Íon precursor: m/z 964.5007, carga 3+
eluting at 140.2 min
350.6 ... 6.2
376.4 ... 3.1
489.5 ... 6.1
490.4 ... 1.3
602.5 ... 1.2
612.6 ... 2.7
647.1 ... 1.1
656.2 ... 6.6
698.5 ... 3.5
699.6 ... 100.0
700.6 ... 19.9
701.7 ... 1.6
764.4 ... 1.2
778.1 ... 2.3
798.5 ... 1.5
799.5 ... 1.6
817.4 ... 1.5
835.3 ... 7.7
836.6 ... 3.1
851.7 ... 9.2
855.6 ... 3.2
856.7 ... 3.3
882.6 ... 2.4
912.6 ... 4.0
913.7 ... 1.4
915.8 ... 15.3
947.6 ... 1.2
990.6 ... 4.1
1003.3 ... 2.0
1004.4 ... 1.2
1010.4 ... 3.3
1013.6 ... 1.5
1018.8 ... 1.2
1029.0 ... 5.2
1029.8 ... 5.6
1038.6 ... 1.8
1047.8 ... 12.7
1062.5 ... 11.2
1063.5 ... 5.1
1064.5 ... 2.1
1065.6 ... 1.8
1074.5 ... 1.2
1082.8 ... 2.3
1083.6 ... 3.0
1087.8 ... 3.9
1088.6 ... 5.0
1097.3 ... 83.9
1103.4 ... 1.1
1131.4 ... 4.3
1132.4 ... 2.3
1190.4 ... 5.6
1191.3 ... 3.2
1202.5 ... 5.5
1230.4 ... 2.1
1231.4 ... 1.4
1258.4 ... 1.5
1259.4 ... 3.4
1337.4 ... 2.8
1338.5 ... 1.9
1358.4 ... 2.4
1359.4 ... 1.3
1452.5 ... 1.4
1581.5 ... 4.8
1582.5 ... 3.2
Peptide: VEPYSSTAQVQFDEPEATGGVPILK(+229.16) (confidence 99%)
Backbone bonds with an ion: 10 of 24
From protein: Neural cell adhesion molecule 1 (Ncam1, P13595)
Species: Mus musculus
Neutral mass: 2890.480 Da
Annotated peaks: {"y4": 699.6, "b21(2+)": 1097.3, "y4+i": 700.6, "y15(2+)": 915.8, "b20(2+)": 1047.8, "b10": 1062.5, "y14(2+)": 851.7, "b8": 835.3, "y11(2+)": 656.2, "b11": 1190.4, "y17(2+)": 1029.0, "b10+i": 1063.5, "b14": 1581.5, "b18(2+)": 990.6, "y7": 912.6, "b11+i": 1191.3, "y6": 855.6, "b14+i": 1582.5, "y1": 376.4, "b12": 1337.4, "y13(2+)": 778.1, "b12+i": 1338.5, "y7+i": 913.7}

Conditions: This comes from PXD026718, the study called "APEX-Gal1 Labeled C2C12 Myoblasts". The biological source of the sample is Mus musculus. Experimental condition: strain: C2C12; material: myoblast cells; treatment: APEX-galectin-1 proximity labeling; extract: streptavidin enrichment of biotinylated proteins. Digestion enzyme: trypsin. Acquisition: CID on Orbitrap Fusion. MS2 resolution: low (0.5 m/z tolerance).